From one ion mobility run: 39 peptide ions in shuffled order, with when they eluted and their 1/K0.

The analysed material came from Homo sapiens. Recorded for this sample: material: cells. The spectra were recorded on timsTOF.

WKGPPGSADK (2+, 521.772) RT 9.0 min; 1/K0 = 0.842
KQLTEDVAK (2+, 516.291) RT 8.2 min; 1/K0 = 0.865
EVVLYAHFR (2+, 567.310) RT 37.9 min; 1/K0 = 0.930
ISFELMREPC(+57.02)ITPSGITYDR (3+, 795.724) RT 69.4 min; 1/K0 = 0.927
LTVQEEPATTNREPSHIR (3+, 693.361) RT 16.9 min; 1/K0 = 0.912
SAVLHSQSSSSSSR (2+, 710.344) RT 7.1 min; 1/K0 = 1.002
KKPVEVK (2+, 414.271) RT 4.2 min; 1/K0 = 0.798
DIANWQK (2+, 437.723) RT 23.8 min; 1/K0 = 0.773
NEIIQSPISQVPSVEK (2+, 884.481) RT 52.7 min; 1/K0 = 1.103
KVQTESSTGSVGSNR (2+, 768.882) RT 7.1 min; 1/K0 = 1.020
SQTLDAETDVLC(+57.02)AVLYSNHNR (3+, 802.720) RT 71.6 min; 1/K0 = 1.046
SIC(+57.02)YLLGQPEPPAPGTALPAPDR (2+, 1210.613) RT 68.0 min; 1/K0 = 1.304
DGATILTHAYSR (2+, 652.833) RT 29.9 min; 1/K0 = 1.004
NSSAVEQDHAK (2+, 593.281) RT 6.4 min; 1/K0 = 0.905
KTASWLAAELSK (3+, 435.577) RT 42.7 min; 1/K0 = 0.763
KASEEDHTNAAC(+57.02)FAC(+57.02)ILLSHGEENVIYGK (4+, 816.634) RT 65.2 min; 1/K0 = 1.070
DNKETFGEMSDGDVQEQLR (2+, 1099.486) RT 40.2 min; 1/K0 = 1.227
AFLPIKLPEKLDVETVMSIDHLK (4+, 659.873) RT 79.7 min; 1/K0 = 0.952
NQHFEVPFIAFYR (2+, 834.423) RT 74.6 min; 1/K0 = 1.088
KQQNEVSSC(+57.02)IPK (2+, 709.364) RT 11.9 min; 1/K0 = 0.982
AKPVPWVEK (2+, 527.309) RT 22.8 min; 1/K0 = 0.865
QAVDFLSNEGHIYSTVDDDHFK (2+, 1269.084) RT 54.3 min; 1/K0 = 1.309
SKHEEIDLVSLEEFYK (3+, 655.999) RT 62.7 min; 1/K0 = 0.880
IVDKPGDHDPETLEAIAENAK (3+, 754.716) RT 40.3 min; 1/K0 = 0.920
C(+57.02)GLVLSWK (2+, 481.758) RT 53.9 min; 1/K0 = 0.807
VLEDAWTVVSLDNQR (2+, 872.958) RT 67.3 min; 1/K0 = 1.100
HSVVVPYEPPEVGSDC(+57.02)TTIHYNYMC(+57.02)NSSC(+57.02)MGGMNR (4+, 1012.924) RT 55.2 min; 1/K0 = 1.133
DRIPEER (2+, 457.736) RT 8.0 min; 1/K0 = 0.813
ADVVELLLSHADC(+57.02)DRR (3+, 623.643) RT 64.5 min; 1/K0 = 0.884
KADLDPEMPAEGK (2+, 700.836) RT 21.5 min; 1/K0 = 0.973
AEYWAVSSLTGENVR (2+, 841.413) RT 58.3 min; 1/K0 = 1.062
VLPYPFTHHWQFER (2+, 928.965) RT 55.8 min; 1/K0 = 1.171
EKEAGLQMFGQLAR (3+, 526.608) RT 50.9 min; 1/K0 = 0.827
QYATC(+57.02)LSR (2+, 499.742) RT 15.1 min; 1/K0 = 0.851
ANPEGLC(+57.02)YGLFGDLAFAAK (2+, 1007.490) RT 83.9 min; 1/K0 = 1.197
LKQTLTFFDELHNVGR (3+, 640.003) RT 57.0 min; 1/K0 = 0.907
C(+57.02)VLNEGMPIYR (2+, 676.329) RT 47.2 min; 1/K0 = 0.954
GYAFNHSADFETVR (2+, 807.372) RT 35.5 min; 1/K0 = 1.064
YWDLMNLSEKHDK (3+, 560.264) RT 48.0 min; 1/K0 = 0.837